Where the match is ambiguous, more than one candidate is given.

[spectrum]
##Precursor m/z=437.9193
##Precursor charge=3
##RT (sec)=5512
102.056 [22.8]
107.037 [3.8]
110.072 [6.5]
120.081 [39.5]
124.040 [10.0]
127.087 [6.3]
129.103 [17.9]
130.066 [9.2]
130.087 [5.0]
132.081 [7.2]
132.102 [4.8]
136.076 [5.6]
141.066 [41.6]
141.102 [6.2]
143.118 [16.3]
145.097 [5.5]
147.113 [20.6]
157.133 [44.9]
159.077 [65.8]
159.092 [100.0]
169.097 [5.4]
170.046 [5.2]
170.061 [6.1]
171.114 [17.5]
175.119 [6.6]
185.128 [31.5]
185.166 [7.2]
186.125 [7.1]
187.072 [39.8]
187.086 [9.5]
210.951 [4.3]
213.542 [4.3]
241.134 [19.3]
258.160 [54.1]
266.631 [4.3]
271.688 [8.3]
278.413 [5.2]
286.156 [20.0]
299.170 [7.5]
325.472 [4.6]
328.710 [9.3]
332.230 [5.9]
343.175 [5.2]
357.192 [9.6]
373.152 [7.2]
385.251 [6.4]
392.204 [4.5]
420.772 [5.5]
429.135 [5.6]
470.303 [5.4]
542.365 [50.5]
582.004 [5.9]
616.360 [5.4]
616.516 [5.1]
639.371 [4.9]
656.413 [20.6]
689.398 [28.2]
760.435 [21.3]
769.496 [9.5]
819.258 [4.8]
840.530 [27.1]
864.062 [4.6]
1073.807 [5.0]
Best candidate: GEWVALNPLK[+57.0215]K (90%)
Formula: C61H98N16O16
Mass error: +1.1 ppm
Intensity explained: 65%
Backbone bonds with an ion: 8 of 10
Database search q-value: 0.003
Observed mass: 1310.736 Da
Order not shown by the fragments: G1-E2, P8-L9
Marked peaks:
102.056	imm(E)
129.103	y_1-H2O
130.087	y_1-NH3
143.118	internal VA-CO
147.113	y_1
157.133	internal AL-CO
159.077	a_2
159.092	imm(W)
171.114	internal VA
185.128	internal AL
187.072	b_2
258.160	internal WV-CO
271.688	y_4^2
286.156	internal WV
299.170	internal ALN
328.710	y_5^2
332.230	y_2
357.192	internal WVA
373.152	b_3
385.251	y_6^2
420.772	y_7^2
470.303	y_8^2
542.365	y_4
656.413	y_5
769.496	y_6
840.530	y_7

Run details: The sample comes from Macaca mulatta. The sample: material: cerebrospinal fluid. Protein digestion was performed with trypsin. Recorded with HCD fragmentation (instrument: Q Exactive).